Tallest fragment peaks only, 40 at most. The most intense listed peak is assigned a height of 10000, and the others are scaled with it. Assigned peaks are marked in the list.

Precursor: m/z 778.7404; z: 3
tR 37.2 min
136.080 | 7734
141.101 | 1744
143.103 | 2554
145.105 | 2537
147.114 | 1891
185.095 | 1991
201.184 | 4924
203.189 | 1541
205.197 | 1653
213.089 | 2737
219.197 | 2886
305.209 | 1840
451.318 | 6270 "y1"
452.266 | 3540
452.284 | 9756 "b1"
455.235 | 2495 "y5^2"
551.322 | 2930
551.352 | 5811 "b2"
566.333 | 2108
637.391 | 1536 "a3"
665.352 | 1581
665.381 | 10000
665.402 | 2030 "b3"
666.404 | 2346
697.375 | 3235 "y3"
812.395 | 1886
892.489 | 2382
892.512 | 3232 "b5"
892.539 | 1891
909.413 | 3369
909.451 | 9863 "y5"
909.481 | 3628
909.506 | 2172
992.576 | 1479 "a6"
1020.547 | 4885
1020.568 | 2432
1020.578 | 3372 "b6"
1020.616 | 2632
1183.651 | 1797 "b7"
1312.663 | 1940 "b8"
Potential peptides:
1. (itraq8)-FVNLNQYEIPDMDK(itraq8) (99%)
Modifications: an iTRAQ 8-plex tag on the N-terminus and an iTRAQ 8-plex tag on K14; Calculated mass: 2333.2187 Da; Matched intensity: 39%; Bonds covered: 10 of 13; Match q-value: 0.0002; Neutral mass: 2333.199 Da

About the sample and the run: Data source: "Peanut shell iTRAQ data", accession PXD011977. The sample material stems from Arachis hypogaea. Sample details: run type: fraction series; material: shell; extract: high-pH reversed-phase peptide fraction; itraq channels: mixed treatment conditions. Cleaved with trypsin. Mass spectrometer used: TripleTOF 5600.